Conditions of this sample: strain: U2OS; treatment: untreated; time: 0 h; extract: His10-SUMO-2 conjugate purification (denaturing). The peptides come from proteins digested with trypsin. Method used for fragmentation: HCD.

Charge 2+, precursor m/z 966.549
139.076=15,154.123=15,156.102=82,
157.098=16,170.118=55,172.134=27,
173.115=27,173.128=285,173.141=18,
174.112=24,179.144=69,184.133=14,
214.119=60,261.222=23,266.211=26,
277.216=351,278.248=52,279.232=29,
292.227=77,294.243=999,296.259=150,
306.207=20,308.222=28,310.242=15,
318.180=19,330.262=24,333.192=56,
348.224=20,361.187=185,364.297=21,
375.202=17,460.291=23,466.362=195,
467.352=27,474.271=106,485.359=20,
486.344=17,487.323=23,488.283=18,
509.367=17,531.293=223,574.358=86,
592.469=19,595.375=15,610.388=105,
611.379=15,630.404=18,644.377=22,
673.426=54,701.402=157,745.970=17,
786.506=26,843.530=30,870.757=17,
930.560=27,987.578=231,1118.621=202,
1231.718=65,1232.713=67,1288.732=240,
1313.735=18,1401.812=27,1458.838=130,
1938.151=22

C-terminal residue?
That is lysine (K).

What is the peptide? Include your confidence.
[Carbamyl]-IGFLGLGLMGSGIVSNLLK
Probability correct: 99%

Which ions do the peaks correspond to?
* 157.10 = b1
* 214.12 = b2
* 318.18 = int. GFL
* 333.19 = a3
* 361.19 = b3
* 375.20 = int. GFLG
* 474.27 = b4
* 487.32 = y4
* 531.29 = b5
* 574.36 = y5
* 644.38 = b6
* 673.43 = y6
* 701.40 = b7
* 786.51 = y7
* 843.53 = y8
* 930.56 = y9
* 987.58 = y10
* 1118.62 = y11
* 1231.72 = y12
* 1232.71 = y12 isotope
* 1288.73 = y13
* 1401.81 = y14
* 1458.84 = y15

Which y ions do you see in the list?
y4, y5, y6, y7, y8, y9, y10, y11, y12, y13, y14 and y15.

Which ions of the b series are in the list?
b1, b2, b3, b4, b5, b6 and b7.

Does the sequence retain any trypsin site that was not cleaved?
None present.